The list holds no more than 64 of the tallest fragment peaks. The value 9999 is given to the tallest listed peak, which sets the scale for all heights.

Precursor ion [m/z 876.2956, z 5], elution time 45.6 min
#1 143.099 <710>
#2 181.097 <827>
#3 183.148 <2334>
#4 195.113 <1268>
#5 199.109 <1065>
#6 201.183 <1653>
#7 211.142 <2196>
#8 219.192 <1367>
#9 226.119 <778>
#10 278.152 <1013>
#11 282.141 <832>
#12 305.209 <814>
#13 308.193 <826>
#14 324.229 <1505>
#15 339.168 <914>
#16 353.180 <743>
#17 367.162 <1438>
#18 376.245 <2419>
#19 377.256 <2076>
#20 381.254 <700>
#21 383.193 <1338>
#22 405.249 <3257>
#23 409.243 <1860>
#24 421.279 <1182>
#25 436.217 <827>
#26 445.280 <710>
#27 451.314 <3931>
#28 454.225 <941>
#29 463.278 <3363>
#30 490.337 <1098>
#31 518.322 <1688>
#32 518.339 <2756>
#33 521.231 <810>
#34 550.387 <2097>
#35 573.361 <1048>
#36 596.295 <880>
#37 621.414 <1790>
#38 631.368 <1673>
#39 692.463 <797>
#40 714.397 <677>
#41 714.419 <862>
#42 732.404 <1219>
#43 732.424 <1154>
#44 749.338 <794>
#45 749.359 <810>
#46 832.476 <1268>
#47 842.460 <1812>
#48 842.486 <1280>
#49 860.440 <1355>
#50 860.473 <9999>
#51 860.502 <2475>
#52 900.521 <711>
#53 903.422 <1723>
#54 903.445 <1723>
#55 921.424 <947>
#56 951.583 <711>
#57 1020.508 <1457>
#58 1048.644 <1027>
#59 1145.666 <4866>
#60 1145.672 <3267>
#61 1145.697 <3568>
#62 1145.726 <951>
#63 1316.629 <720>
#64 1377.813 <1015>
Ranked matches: {"[+304.2054]-ASPATQPPPLLPPSTPGPDATVVGSAPTPLLPPSATAAVK[+304.2054]": 0.90}
Modified residues: an iTRAQ 8-plex tag on the N-terminus and an iTRAQ 8-plex tag on K40
Molecular formula: C185[13C]14H326N48[15N]2O59
Calculated monoisotopic mass: 4376.4457 Da
Error: -0.9 ppm
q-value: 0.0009
Precursor neutral mass: 4376.442 Da
Residues whose order the peaks leave open: P3-A4, P7-L11, P12-L31, S34-T36
Annotation:
282.141 int PPS
305.209 whole tag
308.193 int PPL
324.229 int PLL
353.180 int TPGP
367.162 int PGPD
376.245 b1
383.193 int PPST
405.249 int PPPL
409.243 int PTPL
421.279 int PPLL
445.280 b2-H2O
451.314 y1
454.225 int PPSAT
463.278 b2
550.387 y2
621.414 y3
631.368 b4
692.463 y4
714.419 b5-H2O
732.424 b5
832.476 a6
842.460 b6-H2O
860.473 b6
860.502 y15-H2O++
951.583 y7
1048.644 y8
1145.672 y9
1377.813 b11

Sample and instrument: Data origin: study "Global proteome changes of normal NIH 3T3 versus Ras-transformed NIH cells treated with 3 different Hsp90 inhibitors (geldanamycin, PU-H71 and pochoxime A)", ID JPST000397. Biological source: Mus musculus. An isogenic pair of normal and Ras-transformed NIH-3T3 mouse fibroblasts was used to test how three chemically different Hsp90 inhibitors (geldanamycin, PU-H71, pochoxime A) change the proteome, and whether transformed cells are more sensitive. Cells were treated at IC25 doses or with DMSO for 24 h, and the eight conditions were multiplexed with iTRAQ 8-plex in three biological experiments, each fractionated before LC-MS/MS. Experimental condition: material: cultured fibroblast cells; time: 24 h treatment; medium: DMEM with 10% fetal bovine serum; mixed in run: normal NIH-3T3 and Ras-transformed NIH-3T3 cells treated with vehicle (DMSO), geldanamycin, PU-H71 or pochoxime A. The proteins underwent trypsin digestion. Data acquired on TripleTOF 5600.